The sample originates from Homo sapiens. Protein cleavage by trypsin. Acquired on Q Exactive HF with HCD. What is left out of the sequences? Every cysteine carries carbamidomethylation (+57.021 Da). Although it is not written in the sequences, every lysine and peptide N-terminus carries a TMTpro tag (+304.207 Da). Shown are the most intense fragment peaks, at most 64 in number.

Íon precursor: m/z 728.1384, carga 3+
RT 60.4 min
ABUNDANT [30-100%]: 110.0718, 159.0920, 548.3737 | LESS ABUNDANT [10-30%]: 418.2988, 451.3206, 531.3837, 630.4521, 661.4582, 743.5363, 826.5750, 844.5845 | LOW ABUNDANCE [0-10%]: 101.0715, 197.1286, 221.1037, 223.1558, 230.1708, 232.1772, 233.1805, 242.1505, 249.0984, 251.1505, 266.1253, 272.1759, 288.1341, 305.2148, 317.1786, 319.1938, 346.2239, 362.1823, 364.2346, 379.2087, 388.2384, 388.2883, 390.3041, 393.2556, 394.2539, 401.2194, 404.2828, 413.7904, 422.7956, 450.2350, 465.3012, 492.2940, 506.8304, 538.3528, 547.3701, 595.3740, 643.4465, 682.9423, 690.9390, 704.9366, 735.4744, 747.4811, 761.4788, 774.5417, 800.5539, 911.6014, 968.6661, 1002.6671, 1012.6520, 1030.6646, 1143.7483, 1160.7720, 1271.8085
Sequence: ILVITWIQHLIPK
Reliability: 99%
PTMs: only the fixed ones
Molecular formula: C94[13C]14H178N20[15N]4O22
Calculated mass: 2181.3899 Da
Intensity explained: 82%
Source protein: Proteasome activator complex subunit 2 (PSME2, Q9UL46)
Protein positions: 119-131
Observed mass: 2181.393 Da
Peptide ends: one end was not made by the enzyme
Residues the ladder does not order: none
Annotation: 101.0715 (immonium Q); 110.0718 (immonium H); 159.0920 (immonium W); 223.1558 (int HL-CO); 242.1505 (int IQ); 251.1505 (int HL); 266.1253 (int QH); 288.1341 (int TW); 305.2148 (cleaved tag); 364.2346 (int HLI); 379.2087 (int IQH); 390.3041 (a1); 401.2194 (int ITW); 418.2988 (b1); 451.3206 (y1); 492.2940 (int IQHL); 531.3837 (b2); 548.3737 (y2); 630.4521 (b3); 643.4465 (y3-H2O); 661.4582 (y3); 704.9366 (b9++); 743.5363 (b4); 761.4788 (b10++); 774.5417 (y4); 826.5750 (b5-H2O); 844.5845 (b5); 911.6014 (y5); 1002.6671 (a6); 1012.6520 (b6-H2O); 1030.6646 (b6); 1143.7483 (b7); 1271.8085 (b8)